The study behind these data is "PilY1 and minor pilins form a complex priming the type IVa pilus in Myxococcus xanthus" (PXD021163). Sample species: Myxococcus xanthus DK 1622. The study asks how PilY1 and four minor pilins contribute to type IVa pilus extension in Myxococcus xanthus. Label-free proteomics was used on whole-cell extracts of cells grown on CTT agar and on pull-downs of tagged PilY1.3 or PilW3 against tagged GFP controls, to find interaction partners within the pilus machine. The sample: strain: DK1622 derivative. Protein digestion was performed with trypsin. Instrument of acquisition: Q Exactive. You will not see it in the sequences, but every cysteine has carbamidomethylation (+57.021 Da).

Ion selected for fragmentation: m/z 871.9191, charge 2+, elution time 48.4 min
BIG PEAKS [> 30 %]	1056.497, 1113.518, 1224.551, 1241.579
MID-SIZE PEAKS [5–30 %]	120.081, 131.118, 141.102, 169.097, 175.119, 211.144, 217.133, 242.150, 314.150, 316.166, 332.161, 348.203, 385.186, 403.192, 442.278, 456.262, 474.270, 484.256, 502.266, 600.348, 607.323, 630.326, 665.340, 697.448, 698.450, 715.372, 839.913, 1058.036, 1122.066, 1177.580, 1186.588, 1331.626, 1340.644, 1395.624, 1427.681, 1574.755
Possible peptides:
  APFSVQGPEDDASPVAR | 0.99
PTMs: none
Share of listed intensity explained: 63%
Bond coverage: 10 of 16
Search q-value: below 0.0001
Protein match: Phytanoyl-CoA dioxygenase (MXAN_4531, Q1D3S4)
Measured neutral mass: 1741.824 Da
Stretches of unproven order: A1-P2, P8-D10, A12-S13, P14-A16
Identified fragments: y11 (1113.518), y12-NH3 (1224.551), y10 (1056.497), y12 (1241.579), b2 (169.097), y1 (175.119), y6 (600.348), b4-H2O (385.186), a2 (141.102), b5-H2O (484.256), b3 (316.166), a5 (474.270), Imm-F (120.081), y7 (715.372), internal PFS-H2O (314.150), y14 (1427.681), y4 (442.278), b6 (630.326), internal PFS (332.161), y13 (1340.644), y15 (1574.755), b5 (502.266)